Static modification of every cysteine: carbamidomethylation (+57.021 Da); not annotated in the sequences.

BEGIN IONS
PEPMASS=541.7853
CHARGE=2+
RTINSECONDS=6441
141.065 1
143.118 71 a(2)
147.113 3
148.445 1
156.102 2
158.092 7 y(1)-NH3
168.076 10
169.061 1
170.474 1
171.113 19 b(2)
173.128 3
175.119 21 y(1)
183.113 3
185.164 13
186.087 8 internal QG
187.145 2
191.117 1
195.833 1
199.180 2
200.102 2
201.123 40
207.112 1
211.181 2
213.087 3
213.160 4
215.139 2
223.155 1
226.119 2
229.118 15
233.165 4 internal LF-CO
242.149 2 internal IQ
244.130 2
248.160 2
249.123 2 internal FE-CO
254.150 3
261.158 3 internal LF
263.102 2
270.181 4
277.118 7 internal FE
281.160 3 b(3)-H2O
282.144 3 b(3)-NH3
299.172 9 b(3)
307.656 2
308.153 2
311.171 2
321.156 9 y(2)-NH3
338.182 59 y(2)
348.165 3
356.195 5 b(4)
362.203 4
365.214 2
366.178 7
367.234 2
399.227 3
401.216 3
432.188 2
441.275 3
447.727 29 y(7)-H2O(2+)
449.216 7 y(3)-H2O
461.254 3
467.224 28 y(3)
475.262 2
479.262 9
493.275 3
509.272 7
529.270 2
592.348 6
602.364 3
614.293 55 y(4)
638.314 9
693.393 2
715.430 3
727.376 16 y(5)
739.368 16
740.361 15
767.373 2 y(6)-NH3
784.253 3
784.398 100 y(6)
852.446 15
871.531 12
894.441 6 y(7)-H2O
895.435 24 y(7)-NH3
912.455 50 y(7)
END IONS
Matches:
- GIQGLFEYR, near certain, 99%
Precursor error: +0.4 ppm | Matched intensity: 67% | Backbone bonds with an ion: 7 of 8 | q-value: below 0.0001 | Observed mass: 1081.556 Da
Likely also present: DIITEFGGTK, charge 2, m/z 540.78; its peaks: y(1) 147.113, b(2) 229.118, y(2) 248.160, y(4) 362.203, y(5) 509.272, y(6) 638.314, y(8) 852.446

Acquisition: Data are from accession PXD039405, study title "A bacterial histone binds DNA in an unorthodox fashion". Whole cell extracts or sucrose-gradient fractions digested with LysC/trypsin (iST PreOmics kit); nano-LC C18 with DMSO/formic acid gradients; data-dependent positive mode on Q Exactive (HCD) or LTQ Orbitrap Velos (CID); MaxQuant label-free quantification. Sample conditions: organism: Bdellovibrio bacteriovorus; material: cells; extract: whole cell extract; method: Q Exactive, HCD, 120 min gradient. For digestion, trypsin was used. The technique used to fragment the peptides was HCD.